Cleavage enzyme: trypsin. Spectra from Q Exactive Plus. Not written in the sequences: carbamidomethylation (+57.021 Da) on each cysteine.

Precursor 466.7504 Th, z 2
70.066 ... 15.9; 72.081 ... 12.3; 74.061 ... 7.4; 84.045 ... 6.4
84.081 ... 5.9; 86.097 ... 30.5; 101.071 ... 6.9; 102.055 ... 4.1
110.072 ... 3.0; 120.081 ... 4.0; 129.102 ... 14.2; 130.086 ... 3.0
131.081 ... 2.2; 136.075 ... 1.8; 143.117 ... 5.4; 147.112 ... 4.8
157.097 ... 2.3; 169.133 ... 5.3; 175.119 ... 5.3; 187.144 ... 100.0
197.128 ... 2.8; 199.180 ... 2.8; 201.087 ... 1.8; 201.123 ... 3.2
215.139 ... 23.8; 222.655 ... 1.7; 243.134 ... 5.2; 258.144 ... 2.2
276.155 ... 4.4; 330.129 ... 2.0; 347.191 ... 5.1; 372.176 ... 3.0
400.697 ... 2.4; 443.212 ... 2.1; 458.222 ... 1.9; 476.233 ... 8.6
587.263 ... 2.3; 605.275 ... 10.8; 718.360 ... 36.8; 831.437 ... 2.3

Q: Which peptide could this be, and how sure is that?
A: TLLEEAEK 99%

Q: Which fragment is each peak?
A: 74.061 is a1, 84.045 is imm(E-H2O), 84.081 is imm(K-NH3), 86.097 is imm(L/I), 102.055 is imm(E), 129.102 is y1-H2O, 130.086 is y1-NH3, 147.112 is y1, 187.144 is a2, 197.128 is b2-H2O, 201.087 is internal-EA, 215.139 is b2, 243.134 is internal-LE, 258.144 is y2-H2O, 276.155 is y2, 330.129 is internal-EEA, 347.191 is y3, 372.176 is internal-LEE, 443.212 is internal-LEEA, 458.222 is y4-H2O, 476.233 is y4, 587.263 is y5-H2O, 605.275 is y5, 718.360 is y6, 831.437 is y7

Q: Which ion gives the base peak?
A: m/z 187.144 represents a2, namely the first 2 residues (TL), charge 1+, minus CO.

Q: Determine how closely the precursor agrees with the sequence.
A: theoretical_mz=466.7504; error=0.0 ppm.

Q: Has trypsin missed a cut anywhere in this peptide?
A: No, none.